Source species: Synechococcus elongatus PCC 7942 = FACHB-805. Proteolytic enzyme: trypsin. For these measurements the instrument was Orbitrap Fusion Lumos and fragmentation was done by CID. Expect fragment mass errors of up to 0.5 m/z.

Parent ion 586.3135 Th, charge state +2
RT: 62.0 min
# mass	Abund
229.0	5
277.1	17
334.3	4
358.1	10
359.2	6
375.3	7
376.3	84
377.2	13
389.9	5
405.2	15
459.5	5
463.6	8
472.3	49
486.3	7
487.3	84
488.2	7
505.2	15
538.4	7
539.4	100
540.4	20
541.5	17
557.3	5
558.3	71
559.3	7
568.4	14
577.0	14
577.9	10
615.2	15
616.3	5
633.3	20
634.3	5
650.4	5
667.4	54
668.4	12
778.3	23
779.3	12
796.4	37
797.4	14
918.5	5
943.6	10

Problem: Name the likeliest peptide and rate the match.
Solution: EVFEQYK(tmt)
ID confidence: almost certain

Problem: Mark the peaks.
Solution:
* 229.0 = b2
* 358.1 = b3-H2O
* 376.3 = y1
* 377.2 = y1 isotope
* 389.9 = y4-H2O^2+
* 472.3 = y5^2+
* 487.3 = b4-H2O
* 505.2 = b4
* 539.4 = y2
* 540.4 = y2 isotope
* 615.2 = b5-H2O
* 633.3 = b5
* 634.3 = b5 isotope
* 650.4 = y3-NH3
* 667.4 = y3
* 668.4 = y3 isotope
* 778.3 = b6-H2O
* 796.4 = y4 or b6
* 943.6 = y5

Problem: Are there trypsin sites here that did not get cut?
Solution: Count: 0.

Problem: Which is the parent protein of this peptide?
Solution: Photosystem II extrinsic protein U (psbU, Q31M07), residues 105 to 111.